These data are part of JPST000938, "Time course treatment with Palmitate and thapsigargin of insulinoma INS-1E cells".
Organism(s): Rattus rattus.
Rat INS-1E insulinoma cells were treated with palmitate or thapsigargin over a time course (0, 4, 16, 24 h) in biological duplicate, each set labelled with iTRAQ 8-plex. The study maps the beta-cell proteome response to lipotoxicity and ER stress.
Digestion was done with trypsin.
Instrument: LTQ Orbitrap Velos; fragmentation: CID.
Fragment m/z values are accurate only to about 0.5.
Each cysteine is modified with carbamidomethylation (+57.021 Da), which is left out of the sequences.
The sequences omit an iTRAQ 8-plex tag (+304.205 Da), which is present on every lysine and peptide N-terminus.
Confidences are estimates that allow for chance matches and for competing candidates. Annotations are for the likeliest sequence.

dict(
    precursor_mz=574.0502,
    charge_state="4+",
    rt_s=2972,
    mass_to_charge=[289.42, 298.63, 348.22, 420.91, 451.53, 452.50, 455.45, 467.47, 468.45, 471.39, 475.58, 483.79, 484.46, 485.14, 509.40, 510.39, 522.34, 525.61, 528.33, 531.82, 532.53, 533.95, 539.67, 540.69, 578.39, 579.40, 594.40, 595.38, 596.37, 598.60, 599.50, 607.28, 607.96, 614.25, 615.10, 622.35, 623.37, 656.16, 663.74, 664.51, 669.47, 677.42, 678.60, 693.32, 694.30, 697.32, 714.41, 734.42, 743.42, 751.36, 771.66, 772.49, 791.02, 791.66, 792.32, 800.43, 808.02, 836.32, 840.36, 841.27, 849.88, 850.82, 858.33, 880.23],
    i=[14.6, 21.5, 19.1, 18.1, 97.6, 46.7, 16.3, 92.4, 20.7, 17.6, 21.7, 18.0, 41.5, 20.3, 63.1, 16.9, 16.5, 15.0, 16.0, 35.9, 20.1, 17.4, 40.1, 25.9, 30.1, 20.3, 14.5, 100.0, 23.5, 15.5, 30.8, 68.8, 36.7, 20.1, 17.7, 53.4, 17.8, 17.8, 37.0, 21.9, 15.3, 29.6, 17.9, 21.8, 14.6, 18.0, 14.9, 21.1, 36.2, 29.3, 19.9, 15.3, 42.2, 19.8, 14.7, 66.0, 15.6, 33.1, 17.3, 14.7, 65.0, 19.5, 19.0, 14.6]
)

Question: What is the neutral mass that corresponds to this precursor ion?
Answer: A neutral mass of 2292.172 Da follows from (m/z − 1.00728) × 4.

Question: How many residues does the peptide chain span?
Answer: Peptide length = 14 residues.

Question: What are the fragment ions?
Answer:
* 451.53 = y1
* 607.28 = y7++
* 663.74 = y8++
* 714.41 = y9++
* 836.32 = y11++
* 509.40 = b2
* 858.33 = b12++
* 594.40 = a3
* 622.35 = b8++ or b3
* 751.36 = b10++ or b4
* 510.39 = b2 13C

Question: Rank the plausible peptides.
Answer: FGIEDTLM(diox)EENVQK [85%]

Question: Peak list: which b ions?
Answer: b2 and b12.